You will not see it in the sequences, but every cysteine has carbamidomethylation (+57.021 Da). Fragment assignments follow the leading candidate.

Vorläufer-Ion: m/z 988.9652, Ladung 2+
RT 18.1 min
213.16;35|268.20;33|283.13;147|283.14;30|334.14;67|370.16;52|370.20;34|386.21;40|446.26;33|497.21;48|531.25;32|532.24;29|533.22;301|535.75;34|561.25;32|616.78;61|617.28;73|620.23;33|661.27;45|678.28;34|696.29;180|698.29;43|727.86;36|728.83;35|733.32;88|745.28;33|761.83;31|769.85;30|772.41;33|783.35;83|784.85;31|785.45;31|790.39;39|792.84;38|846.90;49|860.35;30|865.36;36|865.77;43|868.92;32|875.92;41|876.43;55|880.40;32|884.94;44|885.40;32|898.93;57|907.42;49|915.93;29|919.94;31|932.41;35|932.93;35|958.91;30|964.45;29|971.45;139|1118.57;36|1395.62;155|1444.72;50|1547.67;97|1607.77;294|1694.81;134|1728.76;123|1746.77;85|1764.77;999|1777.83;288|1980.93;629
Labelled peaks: 213.16 b2, 283.13 y2, 370.16 y3, 533.22 y4, 678.28 y5-H2O, 696.29 y5, 1607.77 b14, 1694.81 b15, 1746.77 y15-H2O, 1764.77 y15, 1777.83 b16-H2O
Possible identities:
1) IVPVSGVEHAEYYYSTY	90%
Modifications: none
Calculated mass: 1975.9204 Da
Error: -2.3 ppm
Explained intensity: 45%
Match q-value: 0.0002
Specificity: one end was not made by the enzyme

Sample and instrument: The material is from Akkermansia muciniphila ATCC BAA-835. Sample conditions: strain: ATCC BAA-835; treatment: monoculture; medium: BHI base medium; material: cell pellet; time: 24 h. The peptides result from digestion with trypsin. The instrument was timsTOF Pro.